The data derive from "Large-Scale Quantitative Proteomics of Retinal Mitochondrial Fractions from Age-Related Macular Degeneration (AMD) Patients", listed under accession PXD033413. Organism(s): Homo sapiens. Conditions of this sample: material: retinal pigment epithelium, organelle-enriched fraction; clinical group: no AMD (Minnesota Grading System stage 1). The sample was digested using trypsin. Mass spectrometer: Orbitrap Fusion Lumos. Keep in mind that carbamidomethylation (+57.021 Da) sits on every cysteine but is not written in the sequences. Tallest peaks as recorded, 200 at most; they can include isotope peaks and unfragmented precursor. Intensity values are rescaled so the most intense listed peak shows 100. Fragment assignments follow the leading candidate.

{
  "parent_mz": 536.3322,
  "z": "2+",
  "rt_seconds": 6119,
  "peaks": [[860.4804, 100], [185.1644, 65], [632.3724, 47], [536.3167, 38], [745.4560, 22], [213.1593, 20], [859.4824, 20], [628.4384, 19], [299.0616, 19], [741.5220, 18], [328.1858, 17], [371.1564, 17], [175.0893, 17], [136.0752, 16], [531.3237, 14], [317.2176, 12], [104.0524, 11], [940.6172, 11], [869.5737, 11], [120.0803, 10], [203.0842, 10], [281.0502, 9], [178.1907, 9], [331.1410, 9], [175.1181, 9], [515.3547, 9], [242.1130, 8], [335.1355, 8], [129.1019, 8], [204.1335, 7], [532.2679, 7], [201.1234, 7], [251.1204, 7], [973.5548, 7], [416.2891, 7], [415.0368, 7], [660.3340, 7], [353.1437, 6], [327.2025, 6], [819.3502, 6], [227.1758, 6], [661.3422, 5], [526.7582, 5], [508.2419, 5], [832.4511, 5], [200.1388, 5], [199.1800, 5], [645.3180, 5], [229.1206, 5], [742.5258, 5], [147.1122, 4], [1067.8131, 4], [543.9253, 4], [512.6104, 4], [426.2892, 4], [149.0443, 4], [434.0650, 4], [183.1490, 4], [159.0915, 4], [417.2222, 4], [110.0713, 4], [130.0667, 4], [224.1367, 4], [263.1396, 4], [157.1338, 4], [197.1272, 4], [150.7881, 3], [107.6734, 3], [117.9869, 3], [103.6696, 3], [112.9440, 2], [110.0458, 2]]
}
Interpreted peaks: 147.1122 (y(1) +K), 204.1335 (y(2) +G), 317.2176 (y(3) +L), 416.2891 (y(4) +V), 515.3547 (y(5) +V), 628.4384 (y(6) +L), 741.5220 (y(7) +L), 869.5737 (y(8) +Q), 940.6172 (y(9) +A), 203.0842 (b(2) +MA), 331.1410 (b(3) +Q), 129.1019 (y(1)-H2O), 175.0893 (a(2)), 104.0524 (immonium M), 742.5258 (y(7) M+1)
Call: MAQLLVVLGK
Reliability: near certain
Mods: none
Formula: C49H90N12O12S
Backbone bonds with an ion: 9 of 9
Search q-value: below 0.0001
Protein's organism: Homo sapiens
Neutral mass: 1070.650 Da